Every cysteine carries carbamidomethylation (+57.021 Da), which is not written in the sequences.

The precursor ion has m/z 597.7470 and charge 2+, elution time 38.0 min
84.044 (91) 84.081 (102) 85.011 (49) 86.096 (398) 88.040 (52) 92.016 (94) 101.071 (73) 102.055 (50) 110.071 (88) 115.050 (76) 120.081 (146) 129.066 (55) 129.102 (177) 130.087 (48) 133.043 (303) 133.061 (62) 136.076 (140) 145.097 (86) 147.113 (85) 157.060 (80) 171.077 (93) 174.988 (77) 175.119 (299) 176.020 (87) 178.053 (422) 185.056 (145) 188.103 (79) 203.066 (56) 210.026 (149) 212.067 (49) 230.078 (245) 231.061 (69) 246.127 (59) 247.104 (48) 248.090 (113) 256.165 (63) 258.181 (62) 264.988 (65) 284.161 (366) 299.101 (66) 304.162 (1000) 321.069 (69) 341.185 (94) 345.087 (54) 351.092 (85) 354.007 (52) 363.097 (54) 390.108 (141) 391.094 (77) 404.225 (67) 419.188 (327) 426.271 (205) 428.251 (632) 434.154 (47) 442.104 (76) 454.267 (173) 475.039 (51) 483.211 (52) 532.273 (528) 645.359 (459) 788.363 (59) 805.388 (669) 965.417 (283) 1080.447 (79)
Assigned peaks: y(1) 175.119; y(2) 304.162; y(3) 419.188; y(4) 532.273; y(5) 645.359; y(6) 805.388; y(7) 965.417; y(7)++ 483.211; b(2) 230.078; b(3) 390.108; y(6)-NH3 788.363; b(2)-H2O 212.067; a(1) 88.040; internal-CC 321.069; internal-CCI 434.154; imm E-H2O 84.044; imm L/I 86.096; imm E 102.055; imm C(cam) 133.043
Hits:
* DNCCILDER (prob. 99%)
Modifications: only the fixed ones; Calculated monoisotopic mass: 1193.4805 Da; Error: -0.9 ppm; Intensity explained: 50%; Backbone bonds with an ion: 7 of 8; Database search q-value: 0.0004; Source protein: Fibrinogen gamma chain (FGG, P02679); Residues: 32-40; Taxon: Homo sapiens; Observed mass: 1193.479 Da; Stretches of unproven order: D1-N2

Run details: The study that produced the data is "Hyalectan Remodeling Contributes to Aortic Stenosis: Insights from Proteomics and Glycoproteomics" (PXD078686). The sample was taken from Homo sapiens. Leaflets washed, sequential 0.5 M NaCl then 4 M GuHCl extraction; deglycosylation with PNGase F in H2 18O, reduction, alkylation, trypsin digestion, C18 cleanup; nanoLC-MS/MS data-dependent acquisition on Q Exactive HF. Experimental condition: material: aortic valve leaflet; extract: 4 M guanidine hydrochloride extract (core matrisome), deglycosylated. Digestion enzyme: trypsin. MS2 spectra: HCD, acquired on Q Exactive HF.